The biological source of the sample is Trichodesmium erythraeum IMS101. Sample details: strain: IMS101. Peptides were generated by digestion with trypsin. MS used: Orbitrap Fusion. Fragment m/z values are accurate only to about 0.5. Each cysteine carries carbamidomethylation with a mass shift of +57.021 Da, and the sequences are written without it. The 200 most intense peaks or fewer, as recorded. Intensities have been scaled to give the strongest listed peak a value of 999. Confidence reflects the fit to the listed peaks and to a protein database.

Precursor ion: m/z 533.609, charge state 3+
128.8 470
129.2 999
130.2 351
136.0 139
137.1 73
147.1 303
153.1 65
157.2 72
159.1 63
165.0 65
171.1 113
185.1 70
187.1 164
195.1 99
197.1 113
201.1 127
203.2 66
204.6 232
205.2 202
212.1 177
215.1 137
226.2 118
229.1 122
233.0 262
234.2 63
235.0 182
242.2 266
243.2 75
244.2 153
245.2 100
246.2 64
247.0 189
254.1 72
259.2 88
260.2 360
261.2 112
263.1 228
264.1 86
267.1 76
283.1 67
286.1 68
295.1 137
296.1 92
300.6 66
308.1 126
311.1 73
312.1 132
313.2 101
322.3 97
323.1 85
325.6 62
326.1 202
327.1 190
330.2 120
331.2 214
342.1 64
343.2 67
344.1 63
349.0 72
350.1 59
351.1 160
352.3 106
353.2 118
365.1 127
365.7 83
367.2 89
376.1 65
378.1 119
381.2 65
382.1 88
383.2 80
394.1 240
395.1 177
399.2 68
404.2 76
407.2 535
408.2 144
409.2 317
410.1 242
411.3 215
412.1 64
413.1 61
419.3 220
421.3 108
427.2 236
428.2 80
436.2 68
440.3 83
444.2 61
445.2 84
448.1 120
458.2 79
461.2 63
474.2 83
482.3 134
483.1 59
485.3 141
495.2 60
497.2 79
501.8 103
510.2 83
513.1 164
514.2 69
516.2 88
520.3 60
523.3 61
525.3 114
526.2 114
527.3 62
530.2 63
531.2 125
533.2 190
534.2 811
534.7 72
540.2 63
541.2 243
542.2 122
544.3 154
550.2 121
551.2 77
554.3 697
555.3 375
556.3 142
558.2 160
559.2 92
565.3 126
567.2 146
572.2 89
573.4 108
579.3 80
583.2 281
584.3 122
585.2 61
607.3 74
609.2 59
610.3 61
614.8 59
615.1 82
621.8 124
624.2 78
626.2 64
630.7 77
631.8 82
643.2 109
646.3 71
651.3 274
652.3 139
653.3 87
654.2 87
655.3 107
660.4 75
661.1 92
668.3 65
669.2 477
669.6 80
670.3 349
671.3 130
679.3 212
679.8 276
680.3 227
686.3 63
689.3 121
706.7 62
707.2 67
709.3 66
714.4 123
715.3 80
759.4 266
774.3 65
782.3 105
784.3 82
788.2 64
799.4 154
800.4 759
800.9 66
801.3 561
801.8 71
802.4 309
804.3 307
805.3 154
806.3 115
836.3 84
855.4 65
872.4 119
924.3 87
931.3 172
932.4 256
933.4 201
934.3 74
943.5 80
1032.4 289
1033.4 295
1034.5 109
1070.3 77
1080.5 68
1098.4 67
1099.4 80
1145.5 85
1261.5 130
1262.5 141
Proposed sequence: LKPPMTMMDFFLK (0.99)
Modified residues: none | Molecular formula: C75H119N15O17S3 | Theoretical neutral mass: 1597.8071 Da | Intensity explained: 19% | Backbone bonds with an ion: 11 of 12 | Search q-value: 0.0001 | Protein: Chromophore lyase CpcS/CpeS 4 (cpcS4, Q10XA5) | Location: 3-15 | Taxon: Trichodesmium erythraeum | Observed mass: 1597.805 Da
Peak annotations: 800.4 -> y6 | 554.3 -> y4 | 407.2 -> y3 | 669.2 -> y5 | 260.2 -> y2 | 147.1 -> y1 | 1032.4 -> y8 | 651.3 -> y5-H2O or b6-NH3 | 242.2 -> b2 | 419.3 -> b4-NH3 | 679.3 -> y11++ | 931.3 -> y7 | 799.4 -> b7 | 567.2 -> b5 | 408.2 -> y3 13C | 550.2 -> b5-NH3 | 630.7 -> y10++ | 436.2 -> b4 | 668.3 -> b6 | 523.3 -> b9++